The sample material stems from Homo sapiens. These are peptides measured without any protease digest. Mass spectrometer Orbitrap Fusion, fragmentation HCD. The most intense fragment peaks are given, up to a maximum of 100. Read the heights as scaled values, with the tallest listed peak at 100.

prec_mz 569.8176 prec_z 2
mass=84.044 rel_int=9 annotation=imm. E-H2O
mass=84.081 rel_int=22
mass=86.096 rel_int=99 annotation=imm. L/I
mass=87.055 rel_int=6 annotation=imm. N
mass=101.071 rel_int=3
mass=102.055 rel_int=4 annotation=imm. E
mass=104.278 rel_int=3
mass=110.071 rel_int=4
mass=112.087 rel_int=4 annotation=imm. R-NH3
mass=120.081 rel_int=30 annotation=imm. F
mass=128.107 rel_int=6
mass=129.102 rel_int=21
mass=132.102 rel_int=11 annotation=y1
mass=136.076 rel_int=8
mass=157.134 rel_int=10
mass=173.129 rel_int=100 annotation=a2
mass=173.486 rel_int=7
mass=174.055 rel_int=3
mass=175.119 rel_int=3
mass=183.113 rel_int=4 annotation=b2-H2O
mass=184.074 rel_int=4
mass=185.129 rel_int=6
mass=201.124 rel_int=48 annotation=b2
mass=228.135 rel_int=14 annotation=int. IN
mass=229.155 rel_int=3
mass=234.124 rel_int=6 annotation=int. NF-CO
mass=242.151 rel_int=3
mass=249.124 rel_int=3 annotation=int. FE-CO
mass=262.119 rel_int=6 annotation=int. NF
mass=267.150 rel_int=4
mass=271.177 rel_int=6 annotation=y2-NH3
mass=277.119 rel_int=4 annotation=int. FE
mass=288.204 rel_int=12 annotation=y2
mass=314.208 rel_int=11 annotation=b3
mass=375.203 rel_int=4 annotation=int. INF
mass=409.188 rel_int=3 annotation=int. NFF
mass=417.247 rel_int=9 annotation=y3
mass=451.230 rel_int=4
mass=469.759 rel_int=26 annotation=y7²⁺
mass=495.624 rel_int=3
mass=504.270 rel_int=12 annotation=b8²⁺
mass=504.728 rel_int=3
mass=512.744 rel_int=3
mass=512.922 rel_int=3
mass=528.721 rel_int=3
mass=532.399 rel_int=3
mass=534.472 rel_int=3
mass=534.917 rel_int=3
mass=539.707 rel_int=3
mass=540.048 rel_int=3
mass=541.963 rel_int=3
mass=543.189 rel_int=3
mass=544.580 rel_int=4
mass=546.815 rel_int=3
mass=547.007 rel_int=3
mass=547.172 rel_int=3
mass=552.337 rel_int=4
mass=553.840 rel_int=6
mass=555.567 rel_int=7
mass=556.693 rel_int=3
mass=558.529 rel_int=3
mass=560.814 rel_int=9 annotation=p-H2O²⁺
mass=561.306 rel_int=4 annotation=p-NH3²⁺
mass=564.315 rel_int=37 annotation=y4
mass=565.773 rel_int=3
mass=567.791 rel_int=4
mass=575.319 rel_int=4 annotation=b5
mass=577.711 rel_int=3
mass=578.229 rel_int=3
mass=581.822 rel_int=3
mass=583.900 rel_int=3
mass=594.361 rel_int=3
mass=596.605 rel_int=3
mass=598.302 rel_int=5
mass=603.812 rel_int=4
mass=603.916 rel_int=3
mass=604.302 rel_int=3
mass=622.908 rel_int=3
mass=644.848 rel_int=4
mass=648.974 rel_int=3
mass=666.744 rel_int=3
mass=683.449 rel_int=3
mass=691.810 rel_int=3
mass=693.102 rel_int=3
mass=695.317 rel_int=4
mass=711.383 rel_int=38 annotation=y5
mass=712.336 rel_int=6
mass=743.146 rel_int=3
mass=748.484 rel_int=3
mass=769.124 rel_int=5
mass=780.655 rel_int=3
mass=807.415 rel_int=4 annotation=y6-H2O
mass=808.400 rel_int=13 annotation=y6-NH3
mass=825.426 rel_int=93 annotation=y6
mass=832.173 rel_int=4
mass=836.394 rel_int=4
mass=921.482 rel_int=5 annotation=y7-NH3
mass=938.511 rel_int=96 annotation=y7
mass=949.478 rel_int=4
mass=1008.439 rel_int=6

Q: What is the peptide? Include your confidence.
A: SIINFFERL
Estimated confidence: very strong
Alternative assignments: none found

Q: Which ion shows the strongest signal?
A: The ion at m/z 173.129 is a2, corresponding to the first 2 residues (SI), charge 1+, minus CO.

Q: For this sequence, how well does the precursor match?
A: Theoretical m/z = 569.8164, thus error = +2.1 ppm.